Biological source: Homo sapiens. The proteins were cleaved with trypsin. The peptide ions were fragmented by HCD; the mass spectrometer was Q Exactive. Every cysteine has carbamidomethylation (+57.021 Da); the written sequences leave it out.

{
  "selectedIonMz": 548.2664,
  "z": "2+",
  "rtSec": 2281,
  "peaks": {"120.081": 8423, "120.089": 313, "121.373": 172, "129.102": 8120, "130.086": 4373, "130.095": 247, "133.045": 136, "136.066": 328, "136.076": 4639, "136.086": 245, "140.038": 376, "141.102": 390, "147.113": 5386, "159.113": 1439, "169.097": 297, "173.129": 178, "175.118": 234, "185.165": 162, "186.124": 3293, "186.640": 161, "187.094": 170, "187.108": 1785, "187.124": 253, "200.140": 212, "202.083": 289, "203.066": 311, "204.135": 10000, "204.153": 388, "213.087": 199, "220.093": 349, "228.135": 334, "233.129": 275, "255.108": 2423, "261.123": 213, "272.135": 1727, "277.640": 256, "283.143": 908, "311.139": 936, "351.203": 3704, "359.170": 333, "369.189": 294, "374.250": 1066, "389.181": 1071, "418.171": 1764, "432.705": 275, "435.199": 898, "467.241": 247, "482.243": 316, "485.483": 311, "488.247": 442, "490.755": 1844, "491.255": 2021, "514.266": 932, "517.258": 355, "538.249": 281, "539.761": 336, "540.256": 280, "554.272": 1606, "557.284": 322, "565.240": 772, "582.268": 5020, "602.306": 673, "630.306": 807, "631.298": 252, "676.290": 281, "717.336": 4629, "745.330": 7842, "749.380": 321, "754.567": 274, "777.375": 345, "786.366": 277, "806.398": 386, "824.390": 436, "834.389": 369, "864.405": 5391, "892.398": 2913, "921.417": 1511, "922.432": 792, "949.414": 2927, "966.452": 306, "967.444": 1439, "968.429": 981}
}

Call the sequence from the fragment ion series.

The neutral mass calculated from the precursor m/z 548.2664 and charge 2+ is 1094.518 Da.

Take water plus a proton (19.018) as the start and read the y series from the C-terminus:
y1 147.113: +128.095 = K
y2 204.135: +57.022 = G
y3 351.203: +147.068 = F
y4 514.266: +163.063 = Y
MH+ - last y ion: 581.26 = an unassigned stretch

The b ladder begins at 1.007 (a proton) and is read from the N-terminus:
b2 272.135: +271.128 = possibly D + R
b3 435.199: +163.064 = Y
b4 582.268: +147.069 = F
b5 745.330: +163.062 = Y
b6 892.398: +147.068 = F
b7 949.414: +57.016 = G
Between the last b ion and the whole peptide (MH+ - H2O): 128.10 = K

These steps get as far as (271.128 Da)YFYFGK, leaving the gaps open.

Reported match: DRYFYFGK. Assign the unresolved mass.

271.128 = DR (calculated 271.128)
Calculated mass 1094.519 Da; observed 1094.518 Da.

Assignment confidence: confident, 99%
Peaks accounted for: [(204.135, "y2"), (120.081, "imm. F"), (129.102, "y1-H2O"), (745.330, "b5"), (864.405, "a6"), (147.113, "y1"), (582.268, "b4"), (136.076, "imm. Y"), (717.336, "a5"), (130.086, "y1-NH3"), (351.203, "y3"), (186.124, "y2-H2O"), (949.414, "b7"), (892.398, "b6"), (255.108, "b2-NH3"), (491.255, "y7^2+ isotope"), (490.755, "y7^2+"), (187.108, "y2-NH3"), (418.171, "b3-NH3"), (272.135, "b2"), (554.272, "a4"), (311.139, "int. YF"), (514.266, "y4"), (283.143, "int. YF-CO"), (435.199, "b3"), (630.306, "int. RYFY"), (565.240, "b4-NH3"), (482.243, "y7-NH3^2+"), (467.241, "int. RYF")]